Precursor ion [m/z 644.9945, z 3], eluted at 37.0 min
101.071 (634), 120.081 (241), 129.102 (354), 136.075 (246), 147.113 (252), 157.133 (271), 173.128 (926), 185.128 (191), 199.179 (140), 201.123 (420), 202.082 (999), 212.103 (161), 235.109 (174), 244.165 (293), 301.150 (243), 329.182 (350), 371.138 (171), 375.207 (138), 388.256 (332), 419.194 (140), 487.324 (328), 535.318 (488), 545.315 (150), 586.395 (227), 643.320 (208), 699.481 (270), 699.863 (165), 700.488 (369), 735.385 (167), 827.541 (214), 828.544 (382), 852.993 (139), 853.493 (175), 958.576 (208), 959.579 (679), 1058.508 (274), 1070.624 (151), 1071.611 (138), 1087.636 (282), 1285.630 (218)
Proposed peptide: SNVYAINLNDFHGIMPK, confident, 99%
PTMs: none
Chemical formula: C87H133N23O25S
Calculated mass: 1931.9564 Da
Error: +2.7 ppm
Backbone bonds with an ion: 10 of 16
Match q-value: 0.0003
Source protein: Na(+)-translocating NADH-quinone reductase subunit A (nqrA, F0RB65)
Location: 29-45
Observed mass: 1931.962 Da
Termini: one end was not made by the enzyme
Stretches of unproven order: S1-N2, N7-L8, N9-H12, G13-I14
Fragment assignments:
m/z 120.08: imm F
m/z 129.10: y1-H2O
m/z 136.08: imm Y
m/z 147.11: y1
m/z 202.08: b2
m/z 244.17: y2
m/z 301.15: b3
m/z 375.21: y3
m/z 545.32: y5
m/z 643.32: y11²⁺
m/z 699.86: y12²⁺
m/z 735.39: y13²⁺
m/z 1058.51: y9
m/z 1285.63: y11

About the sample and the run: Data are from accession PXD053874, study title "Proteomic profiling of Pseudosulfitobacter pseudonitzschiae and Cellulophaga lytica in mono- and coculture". Organisms in this study: Cellulophaga lytica and Pseudosulfitobacter pseudonitzschiae. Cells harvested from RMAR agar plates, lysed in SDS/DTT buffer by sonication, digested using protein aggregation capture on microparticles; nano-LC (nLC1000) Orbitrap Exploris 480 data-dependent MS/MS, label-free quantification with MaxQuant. Sample conditions: material: cells from agar colonies; medium: RMAR agar (1.2% agar). Protein digestion was performed with trypsin. Fragmentation: HCD; instrument: Orbitrap Exploris 480.